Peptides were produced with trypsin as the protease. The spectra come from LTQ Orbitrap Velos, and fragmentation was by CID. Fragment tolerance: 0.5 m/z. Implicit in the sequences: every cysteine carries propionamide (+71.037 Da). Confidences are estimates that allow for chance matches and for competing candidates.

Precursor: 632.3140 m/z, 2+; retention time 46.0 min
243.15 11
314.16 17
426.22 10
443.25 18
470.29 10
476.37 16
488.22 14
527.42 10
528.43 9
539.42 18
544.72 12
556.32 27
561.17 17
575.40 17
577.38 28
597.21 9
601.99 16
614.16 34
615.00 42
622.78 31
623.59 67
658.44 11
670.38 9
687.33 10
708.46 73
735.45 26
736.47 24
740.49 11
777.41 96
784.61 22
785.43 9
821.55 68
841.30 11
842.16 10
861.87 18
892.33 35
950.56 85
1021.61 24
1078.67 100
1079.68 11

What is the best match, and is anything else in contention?
1) NAGAEIMTDLTK	99%

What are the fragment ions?
243.15 (b3), 314.16 (b4), 426.22 (b5-NH3), 443.25 (b5), 476.37 (y4), 556.32 (b6), 575.40 (y11²⁺), 577.38 (y5), 623.59 (precursor-H2O²⁺), 670.38 (b7-NH3), 687.33 (b7), 708.46 (y6), 821.55 (y7), 950.56 (y8), 1021.61 (y9), 1078.67 (y10), 1079.68 (y10 13C)

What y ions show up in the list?
y4, y5, y6, y7, y8, y9, y10 and y11.

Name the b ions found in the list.
b3, b4, b5, b6 and b7.

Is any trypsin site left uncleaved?
It has none.

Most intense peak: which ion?
mz=1078.67; ion=y10; description=the last 10 residues (GAEIMTDLTK), charge 1+